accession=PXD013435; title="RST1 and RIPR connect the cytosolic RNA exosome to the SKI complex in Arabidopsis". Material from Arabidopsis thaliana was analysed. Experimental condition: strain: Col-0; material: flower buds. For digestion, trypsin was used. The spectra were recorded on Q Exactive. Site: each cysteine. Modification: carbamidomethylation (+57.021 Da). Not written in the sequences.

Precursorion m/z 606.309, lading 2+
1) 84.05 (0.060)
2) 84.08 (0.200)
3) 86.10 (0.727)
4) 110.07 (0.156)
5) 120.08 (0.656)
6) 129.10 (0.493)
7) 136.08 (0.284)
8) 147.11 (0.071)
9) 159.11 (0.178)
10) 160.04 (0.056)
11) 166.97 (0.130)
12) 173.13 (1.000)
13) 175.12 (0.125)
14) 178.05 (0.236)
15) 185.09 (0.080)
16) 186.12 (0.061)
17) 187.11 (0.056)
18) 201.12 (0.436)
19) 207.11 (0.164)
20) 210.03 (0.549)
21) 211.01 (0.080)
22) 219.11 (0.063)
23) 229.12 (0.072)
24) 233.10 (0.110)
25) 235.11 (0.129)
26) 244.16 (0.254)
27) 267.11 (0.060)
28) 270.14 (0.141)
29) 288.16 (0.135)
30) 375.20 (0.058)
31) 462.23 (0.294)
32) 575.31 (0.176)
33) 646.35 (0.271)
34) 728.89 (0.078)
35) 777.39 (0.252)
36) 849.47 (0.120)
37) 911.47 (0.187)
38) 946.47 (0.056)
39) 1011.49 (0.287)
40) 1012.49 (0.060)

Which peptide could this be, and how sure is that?
SLSFMALSNNK (prob. 0.99)

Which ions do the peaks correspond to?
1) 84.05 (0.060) none
2) 84.08 (0.200) imm(K-NH3)
3) 86.10 (0.727) imm(L/I)
4) 110.07 (0.156) none
5) 120.08 (0.656) imm(F)
6) 129.10 (0.493) y1-H2O
7) 136.08 (0.284) none
8) 147.11 (0.071) y1
9) 159.11 (0.178) none
10) 160.04 (0.056) none
11) 166.97 (0.130) none
12) 173.13 (1.000) a2
13) 175.12 (0.125) none
14) 178.05 (0.236) none
15) 185.09 (0.080) none
16) 186.12 (0.061) none
17) 187.11 (0.056) none
18) 201.12 (0.436) b2
19) 207.11 (0.164) internal-SF-CO
20) 210.03 (0.549) none
21) 211.01 (0.080) none
22) 219.11 (0.063) none
23) 229.12 (0.072) none
24) 233.10 (0.110) none
25) 235.11 (0.129) internal-SF
26) 244.16 (0.254) none
27) 267.11 (0.060) none
28) 270.14 (0.141) b3-H2O
29) 288.16 (0.135) b3
30) 375.20 (0.058) y3
31) 462.23 (0.294) y4
32) 575.31 (0.176) y5
33) 646.35 (0.271) y6
34) 728.89 (0.078) none
35) 777.39 (0.252) y7
36) 849.47 (0.120) none
37) 911.47 (0.187) none
38) 946.47 (0.056) none
39) 1011.49 (0.287) y9
40) 1012.49 (0.060) none